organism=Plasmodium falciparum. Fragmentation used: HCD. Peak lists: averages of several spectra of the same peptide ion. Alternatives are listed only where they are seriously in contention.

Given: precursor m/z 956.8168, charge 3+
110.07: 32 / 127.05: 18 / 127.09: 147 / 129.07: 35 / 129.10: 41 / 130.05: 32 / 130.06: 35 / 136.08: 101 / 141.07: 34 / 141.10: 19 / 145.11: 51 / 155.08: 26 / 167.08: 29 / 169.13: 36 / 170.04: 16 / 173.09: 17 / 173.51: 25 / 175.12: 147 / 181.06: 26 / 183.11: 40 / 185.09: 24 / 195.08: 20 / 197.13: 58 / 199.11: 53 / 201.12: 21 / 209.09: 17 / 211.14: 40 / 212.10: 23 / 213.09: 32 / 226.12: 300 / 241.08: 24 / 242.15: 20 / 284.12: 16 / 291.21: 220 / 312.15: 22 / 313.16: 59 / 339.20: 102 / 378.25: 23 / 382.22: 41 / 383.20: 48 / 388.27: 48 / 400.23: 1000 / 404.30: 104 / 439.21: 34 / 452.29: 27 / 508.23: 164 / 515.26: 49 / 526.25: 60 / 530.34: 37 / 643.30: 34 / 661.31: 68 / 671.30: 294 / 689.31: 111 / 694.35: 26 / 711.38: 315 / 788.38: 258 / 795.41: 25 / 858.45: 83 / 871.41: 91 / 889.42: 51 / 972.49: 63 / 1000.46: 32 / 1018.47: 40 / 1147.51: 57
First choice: [iTRAQ4plex]-MYSYVTEELPQLINANFPVDPQR
Reliability: 0.99
Modifications: an iTRAQ 4-plex tag on the N-terminus
Chemical formula: C127[13C]3H198N31[15N]O39S
Calculated mass: 2867.4286 Da
Intensity explained: 76%
Residues whose order the peaks leave open: M1-Y2, L9-A15, P18-V19, P21-Q22
Peak annotations: [(136.08, "immonium Y"), (145.11, "intact tag"), (169.13, "int(PV-CO)"), (175.12, "y1"), (183.11, "int(VT-H2O)"), (185.09, "int(DP-CO)"), (197.13, "int(PV)"), (201.12, "int(VT)"), (211.14, "int(LP)"), (213.09, "int(DP)"), (226.12, "int(PQ)"), (242.15, "int(QL)"), (312.15, "int(PVD)"), (339.20, "int(LPQ)"), (382.22, "y3-H2O"), (383.20, "y3-NH3"), (400.23, "y3"), (439.21, "b2"), (452.29, "int(LPQL)"), (508.23, "b3-H2O"), (515.26, "y4"), (526.25, "b3"), (661.31, "a4"), (671.30, "b4-H2O"), (689.31, "b4"), (694.35, "y6-NH3"), (711.38, "y6"), (788.38, "b5"), (858.45, "y7"), (871.41, "b6-H2O"), (889.42, "b6"), (972.49, "y8"), (1000.46, "b7-H2O"), (1018.47, "b7"), (1147.51, "b8")]